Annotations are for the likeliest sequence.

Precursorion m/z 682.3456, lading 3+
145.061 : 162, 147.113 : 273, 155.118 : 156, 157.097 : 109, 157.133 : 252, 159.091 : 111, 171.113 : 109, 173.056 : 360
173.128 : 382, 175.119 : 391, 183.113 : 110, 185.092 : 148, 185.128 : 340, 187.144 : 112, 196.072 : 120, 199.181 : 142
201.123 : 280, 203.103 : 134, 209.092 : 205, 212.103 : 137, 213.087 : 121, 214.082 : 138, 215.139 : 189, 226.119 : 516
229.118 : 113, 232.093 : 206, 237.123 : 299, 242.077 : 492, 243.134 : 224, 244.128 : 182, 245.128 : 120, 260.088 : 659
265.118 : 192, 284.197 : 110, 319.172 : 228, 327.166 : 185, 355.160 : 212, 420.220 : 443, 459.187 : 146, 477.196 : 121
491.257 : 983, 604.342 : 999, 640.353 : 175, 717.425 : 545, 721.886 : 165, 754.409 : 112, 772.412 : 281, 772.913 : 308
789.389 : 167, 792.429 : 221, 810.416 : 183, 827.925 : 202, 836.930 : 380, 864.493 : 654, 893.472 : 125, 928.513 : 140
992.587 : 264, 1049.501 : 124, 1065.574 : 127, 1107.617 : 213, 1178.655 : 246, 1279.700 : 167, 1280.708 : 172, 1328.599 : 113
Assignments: 175.119 = y1; 319.172 = y3; 420.220 = y4; 491.257 = y5; 604.342 = y6; 717.425 = y7; 864.493 = y8; 992.587 = y9; 1107.617 = y10; 1178.655 = y11; 1279.700 = y12; 640.353 = y12++; 721.886 = y13++; 772.412 = y14++; 836.930 = y15++; 893.472 = y16++; 173.056 = b2; 260.088 = b3; 1328.599 = b12; 827.925 = y15-H2O++; 242.077 = b3-H2O; 355.160 = b4-H2O; 145.061 = a2; 232.093 = a3; 157.133 = int IA-CO; 173.128 = int SI-CO; 183.113 = int SI-H2O; 185.128 = int IA; 201.123 = int SI; 215.139 = int IE-CO; 237.123 = int TY-CO; 243.134 = int IE; 244.128 = int DK; 265.118 = int TY; 772.913 = y14++ 13C; 1280.708 = y12 13C
Best hit: DGSIETYTADKFIIATGSR (firm)
Chemical formula: C89H141N23O32
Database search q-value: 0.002
Protein match: Soluble pyridine nucleotide transhydrogenase (sthA, B6ENT7)
Species: Aliivibrio salmonicida
Order taken from the database: D1-G2, G17-S18

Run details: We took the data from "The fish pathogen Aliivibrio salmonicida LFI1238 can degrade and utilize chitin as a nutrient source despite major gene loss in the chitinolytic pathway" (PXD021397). Material from Aliivibrio salmonicida LFI1238 was analysed. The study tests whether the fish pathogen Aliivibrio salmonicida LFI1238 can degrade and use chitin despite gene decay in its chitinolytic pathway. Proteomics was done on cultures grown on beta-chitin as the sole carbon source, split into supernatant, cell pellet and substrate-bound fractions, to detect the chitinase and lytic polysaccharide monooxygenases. Sample details: strain: LFI1238; medium: minimal medium with 1% beta-chitin as sole carbon source; time: mid-exponential phase. The digest was prepared with trypsin. Precursors were fragmented using HCD; instrument: Q Exactive.